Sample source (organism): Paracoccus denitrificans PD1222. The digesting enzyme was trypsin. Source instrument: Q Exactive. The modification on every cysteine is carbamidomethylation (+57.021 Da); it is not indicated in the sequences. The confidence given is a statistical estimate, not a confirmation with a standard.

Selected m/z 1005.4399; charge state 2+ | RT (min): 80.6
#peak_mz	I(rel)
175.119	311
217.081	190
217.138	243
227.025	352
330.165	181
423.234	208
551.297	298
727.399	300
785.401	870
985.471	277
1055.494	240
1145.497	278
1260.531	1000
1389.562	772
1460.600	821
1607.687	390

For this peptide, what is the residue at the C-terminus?
R, that is, arginine.

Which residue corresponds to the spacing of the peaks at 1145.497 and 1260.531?
That is a gap of 115.034, so it matches aspartate (D) (residue mass 115.027).

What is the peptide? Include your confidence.
LMGTFAEDCAEAYQFTR (prob. 99%)

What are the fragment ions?
1260.531: y10 | 785.401: y6 | 1460.600: y12 | 1389.562: y11 | 1607.687: y13 | 175.119: y1 | 551.297: y4 | 1145.497: y9 | 985.471: y8 | 217.138: a2 | 423.234: y3

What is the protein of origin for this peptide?
Acetyl-CoA acetyltransferase (Pden_2907, A1B647), residues 157 to 173.

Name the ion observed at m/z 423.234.
Peak at m/z 423.234, assigned y3: the last 3 residues (FTR), charge 1+.

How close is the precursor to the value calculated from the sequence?
m/z calculated: 1005.4402. Resulting error: -0.3 ppm.

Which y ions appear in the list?
y1, y3, y4, y6, y8, y9, y10, y11, y12 and y13.